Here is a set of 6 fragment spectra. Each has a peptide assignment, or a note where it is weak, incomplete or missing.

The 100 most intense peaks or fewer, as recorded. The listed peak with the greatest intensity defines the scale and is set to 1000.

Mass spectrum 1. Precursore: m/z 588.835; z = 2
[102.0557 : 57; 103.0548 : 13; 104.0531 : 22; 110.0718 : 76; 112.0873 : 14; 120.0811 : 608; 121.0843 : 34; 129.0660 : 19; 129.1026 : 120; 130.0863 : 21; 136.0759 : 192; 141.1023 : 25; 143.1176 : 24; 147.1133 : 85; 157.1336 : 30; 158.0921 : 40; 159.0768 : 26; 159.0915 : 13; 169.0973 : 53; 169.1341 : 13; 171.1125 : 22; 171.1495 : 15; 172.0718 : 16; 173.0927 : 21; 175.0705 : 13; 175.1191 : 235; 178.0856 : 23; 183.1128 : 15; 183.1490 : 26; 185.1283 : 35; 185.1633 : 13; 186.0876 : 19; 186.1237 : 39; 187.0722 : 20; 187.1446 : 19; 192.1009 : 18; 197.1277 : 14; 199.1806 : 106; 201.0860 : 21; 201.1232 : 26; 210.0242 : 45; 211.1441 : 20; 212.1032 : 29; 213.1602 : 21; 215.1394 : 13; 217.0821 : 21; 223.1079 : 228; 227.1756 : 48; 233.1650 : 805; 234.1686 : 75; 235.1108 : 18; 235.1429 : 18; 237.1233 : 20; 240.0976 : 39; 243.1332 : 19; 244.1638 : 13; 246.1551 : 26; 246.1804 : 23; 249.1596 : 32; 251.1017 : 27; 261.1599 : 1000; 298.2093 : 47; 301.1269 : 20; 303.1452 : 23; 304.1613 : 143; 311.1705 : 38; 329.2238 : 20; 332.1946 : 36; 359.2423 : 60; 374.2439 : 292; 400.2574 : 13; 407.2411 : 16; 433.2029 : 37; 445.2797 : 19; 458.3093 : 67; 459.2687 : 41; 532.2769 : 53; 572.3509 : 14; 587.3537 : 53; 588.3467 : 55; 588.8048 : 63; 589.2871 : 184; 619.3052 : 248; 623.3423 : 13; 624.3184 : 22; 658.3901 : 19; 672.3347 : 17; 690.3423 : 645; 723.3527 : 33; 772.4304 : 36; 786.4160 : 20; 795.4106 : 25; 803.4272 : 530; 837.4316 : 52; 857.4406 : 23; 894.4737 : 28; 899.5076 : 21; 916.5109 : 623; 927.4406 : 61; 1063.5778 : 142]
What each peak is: 175.12 (y1+ +R) | 304.16 (y2+ +E) | 433.20 (y3+ +E) | 532.28 (y4+ +V) | 619.31 (y5+ +S) | 690.34 (y6+ +A) | 803.43 (y7+ +L) | 916.51 (y8+ +L) | 1063.58 (y9+ +F) | 261.16 (b2+ +IF) | 374.24 (b3+ +L) | 158.09 (y1-NH3+) | 672.33 (y6-H2O+) | 233.17 (a2+) | 157.13 (int(LA-CO)) | 159.08 (int(AS)) | 185.13 (int(LA)) | 199.18 (int(LL-CO)) | 227.18 (int(LL)) | 445.28 (int(FLLA)) | 102.06 (E immonium) | 112.09 (R-NH3 immonium) | 120.08 (F immonium) | 121.08 (F immonium iso1) | 234.17 (a2+ iso1)
Best candidate: IFLLASVEER (near certain)
Bonds covered: 9 of 9
Observed mass: 1175.655 Da

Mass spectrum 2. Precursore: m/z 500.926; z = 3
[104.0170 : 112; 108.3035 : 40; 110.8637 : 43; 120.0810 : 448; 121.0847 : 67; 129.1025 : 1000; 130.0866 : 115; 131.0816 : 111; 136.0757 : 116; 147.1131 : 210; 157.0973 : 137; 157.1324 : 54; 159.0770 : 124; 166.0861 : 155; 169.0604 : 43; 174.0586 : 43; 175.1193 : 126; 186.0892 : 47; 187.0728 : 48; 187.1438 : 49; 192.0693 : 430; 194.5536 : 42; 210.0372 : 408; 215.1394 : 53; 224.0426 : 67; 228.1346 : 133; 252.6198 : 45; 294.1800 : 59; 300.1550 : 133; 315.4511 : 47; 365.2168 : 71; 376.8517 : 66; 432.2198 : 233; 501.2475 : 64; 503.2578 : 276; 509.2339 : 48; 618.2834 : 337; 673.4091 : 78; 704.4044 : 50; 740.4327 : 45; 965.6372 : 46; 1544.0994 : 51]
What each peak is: 175.12 (y1+ +R) | 432.22 (y4+ +GAE) | 503.26 (y5+ +A) | 618.28 (y6+ +D) | 159.08 (b2+ +GT) | 131.08 (a2+) | 300.16 (int(GEL))
Best candidate: GTGELIGAALDAGAER (very likely)
Bonds covered: 5 of 15
Observed mass: 1499.756 Da

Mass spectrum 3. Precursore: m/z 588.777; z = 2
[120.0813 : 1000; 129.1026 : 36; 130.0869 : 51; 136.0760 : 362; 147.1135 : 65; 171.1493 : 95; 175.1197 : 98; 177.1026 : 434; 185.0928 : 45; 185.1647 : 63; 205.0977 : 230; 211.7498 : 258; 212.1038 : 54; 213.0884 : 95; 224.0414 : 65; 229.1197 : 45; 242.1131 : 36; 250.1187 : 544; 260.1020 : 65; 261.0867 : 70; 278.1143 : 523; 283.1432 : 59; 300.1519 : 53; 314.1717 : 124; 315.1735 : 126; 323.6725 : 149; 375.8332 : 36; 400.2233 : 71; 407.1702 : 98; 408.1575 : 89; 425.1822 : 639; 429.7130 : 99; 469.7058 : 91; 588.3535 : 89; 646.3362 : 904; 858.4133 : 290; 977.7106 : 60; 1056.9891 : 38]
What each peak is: 175.12 (y1+ +R) | 646.34 (y5+) | 323.67 (y5++) | 858.41 (y7+ +PD) | 429.71 (y7++) | 205.10 (b2+ +GF) | 177.10 (a2+) | 185.09 (int(PS)) | 212.10 (int(NP)) | 213.09 (int(PD)) | 120.08 (F immonium)
Best candidate: GFNPDPSIC[+71.0371]R (very likely)
Observed mass: 1175.539 Da

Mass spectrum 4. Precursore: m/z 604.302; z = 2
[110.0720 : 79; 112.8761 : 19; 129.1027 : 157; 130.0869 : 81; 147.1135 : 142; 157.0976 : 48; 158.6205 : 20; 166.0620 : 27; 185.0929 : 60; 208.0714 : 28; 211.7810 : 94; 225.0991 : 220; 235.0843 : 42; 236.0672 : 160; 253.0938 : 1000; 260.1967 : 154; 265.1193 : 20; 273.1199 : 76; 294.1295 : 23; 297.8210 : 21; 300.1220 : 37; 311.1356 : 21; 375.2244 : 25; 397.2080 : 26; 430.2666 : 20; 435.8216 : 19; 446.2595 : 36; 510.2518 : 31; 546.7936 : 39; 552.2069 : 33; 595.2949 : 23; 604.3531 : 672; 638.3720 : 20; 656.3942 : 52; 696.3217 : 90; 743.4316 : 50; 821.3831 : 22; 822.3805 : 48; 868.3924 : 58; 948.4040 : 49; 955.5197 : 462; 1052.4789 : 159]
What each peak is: 147.11 (y1+ +K) | 260.20 (y2+ +L) | 375.22 (y3+ +D) | 446.26 (y4+ +A) | 656.39 (y6+ +PI) | 743.43 (y7+ +S) | 955.52 (y9+ +PD) | 546.79 (y10++ +H) | 253.09 (b2+ +DH) | 552.21 (b5+ +PDS) | 948.40 (b9+) | 129.10 (y1-H2O+) | 130.09 (y1-NH3+) | 235.08 (b2-H2O+) | 225.10 (a2+) | 595.29 (precursor-H2O++) | 157.10 (int(SP-CO)) | 185.09 (int(SP)) | 300.12 (int(PDS)) | 397.21 (int(PIAD)) | 110.07 (H immonium)
Best candidate: DHPDSPIADLK (near certain)
Bonds covered: 8 of 10
Observed mass: 1206.589 Da

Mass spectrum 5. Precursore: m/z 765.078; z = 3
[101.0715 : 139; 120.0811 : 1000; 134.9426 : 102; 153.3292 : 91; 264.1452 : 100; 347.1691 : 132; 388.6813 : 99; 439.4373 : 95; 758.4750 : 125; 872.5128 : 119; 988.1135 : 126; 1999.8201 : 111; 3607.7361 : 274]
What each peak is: 758.48 (y8+) | 872.51 (y9+ +N) | 347.17 (b3+ +AFQ) | 101.07 (Q immonium) | 120.08 (F immonium)
Best candidate: AFQAVGKDTAVDFANGLGLGLTK (toss-up)
Observed mass: 2292.212 Da

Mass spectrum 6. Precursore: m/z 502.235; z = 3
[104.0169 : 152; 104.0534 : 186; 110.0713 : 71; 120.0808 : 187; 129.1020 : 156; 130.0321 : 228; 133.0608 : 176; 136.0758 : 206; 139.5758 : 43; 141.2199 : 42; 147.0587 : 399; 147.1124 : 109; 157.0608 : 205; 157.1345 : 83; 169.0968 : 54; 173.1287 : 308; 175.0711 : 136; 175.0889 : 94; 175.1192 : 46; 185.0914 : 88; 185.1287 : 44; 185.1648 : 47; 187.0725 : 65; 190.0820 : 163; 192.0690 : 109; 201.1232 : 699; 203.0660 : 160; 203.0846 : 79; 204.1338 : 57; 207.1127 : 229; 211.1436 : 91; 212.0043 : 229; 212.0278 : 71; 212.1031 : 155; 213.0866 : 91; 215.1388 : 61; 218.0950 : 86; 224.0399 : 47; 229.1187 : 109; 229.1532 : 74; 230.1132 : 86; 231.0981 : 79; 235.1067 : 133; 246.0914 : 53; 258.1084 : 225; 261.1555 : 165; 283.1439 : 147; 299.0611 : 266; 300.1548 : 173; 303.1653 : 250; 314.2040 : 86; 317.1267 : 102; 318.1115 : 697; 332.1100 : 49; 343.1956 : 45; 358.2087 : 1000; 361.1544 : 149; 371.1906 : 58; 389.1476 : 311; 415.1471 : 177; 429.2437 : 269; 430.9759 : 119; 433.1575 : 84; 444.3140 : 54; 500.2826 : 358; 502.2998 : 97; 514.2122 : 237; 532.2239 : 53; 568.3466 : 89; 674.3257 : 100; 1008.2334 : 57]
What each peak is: 147.11 (y1+ +K) | 204.13 (y2+ +G) | 261.16 (y3+ +G) | 358.21 (y4+ +P) | 429.24 (y5+ +A) | 500.28 (y6+ +A) | 674.33 (y7+ +C[+71.0371]) | 203.07 (b2+ +SD) | 332.11 (b3+ +E) | 433.16 (b4+ +T) | 532.22 (b5+ +V) | 129.10 (y1-H2O+) | 415.15 (b4-H2O+) | 514.21 (b5-H2O+) | 175.07 (a2+) | 212.10 (int(PGG)) | 300.15 (int(LDA)) | 317.13 (int(AC[+71.0371]A))
Best candidate: SDETVLDAC[+71.0371]AAPGGK (very likely)
Observed mass: 1503.683 Da

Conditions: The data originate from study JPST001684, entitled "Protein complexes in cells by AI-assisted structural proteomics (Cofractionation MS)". Sample organism: Bacillus subtilis subsp. subtilis str. 168. Digest: trypsin. Which instrument? Q Exactive.